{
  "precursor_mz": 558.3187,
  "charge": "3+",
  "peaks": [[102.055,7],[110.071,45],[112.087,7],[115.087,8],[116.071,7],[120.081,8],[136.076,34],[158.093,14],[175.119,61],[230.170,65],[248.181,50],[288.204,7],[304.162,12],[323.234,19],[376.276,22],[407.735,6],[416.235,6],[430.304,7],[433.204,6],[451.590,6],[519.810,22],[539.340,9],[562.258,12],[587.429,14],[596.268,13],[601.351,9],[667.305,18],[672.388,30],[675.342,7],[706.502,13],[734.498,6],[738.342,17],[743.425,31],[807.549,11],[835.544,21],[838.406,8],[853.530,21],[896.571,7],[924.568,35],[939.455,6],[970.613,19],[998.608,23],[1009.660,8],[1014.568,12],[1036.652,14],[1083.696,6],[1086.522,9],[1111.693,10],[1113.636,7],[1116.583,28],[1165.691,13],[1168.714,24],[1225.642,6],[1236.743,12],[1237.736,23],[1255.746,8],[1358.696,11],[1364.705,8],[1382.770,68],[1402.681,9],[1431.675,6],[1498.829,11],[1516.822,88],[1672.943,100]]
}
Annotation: 175.119 = y1, 562.258 = y5, 675.342 = y6, 838.406 = y7, 939.455 = y8, 1086.522 = y9, 587.429 = b1, 734.498 = b2, 835.544 = b3, 998.608 = b4, 1111.693 = b5, 1168.714 = b6, 1255.746 = b7, 1498.829 = b9, 158.093 = y1-17, 1237.736 = b7-18, 706.502 = a2, 807.549 = a3, 970.613 = a4, 1083.696 = a5, 1672.943 = parent, 112.087 = immonium R-17, 120.081 = immonium F, 136.076 = immonium Y, 230.170 = intact tag
Peptide candidates: {"[TMT6plex]-K[TMT6plex]FTYLGSQDR": 0.99}
Modifications: a TMT 6/10/11-plex tag on the N-terminus and a TMT 6/10/11-plex tag on K1
Formula: C70[13C]8H123N17[15N]2O21
Theoretical neutral mass: 1671.9350 Da
Bonds covered: 8 of 9
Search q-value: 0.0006
Protein's organism: Homo sapiens
Precursor neutral mass: 1671.934 Da
Residues whose order the peaks leave open: Q8-D9

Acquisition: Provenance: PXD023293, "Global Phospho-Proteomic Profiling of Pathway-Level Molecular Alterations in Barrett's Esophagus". The analysed material came from Homo sapiens. Recorded for this sample: material: esophageal biopsy; multiplexed: Barrett's esophagus, paired adjacent normal and non-Barrett's control biopsies. Proteolysis was carried out with trypsin. The instrument used was Q Exactive HF-X. Fragment peaks have been charge-reduced to 1+ wherever their charge could be determined.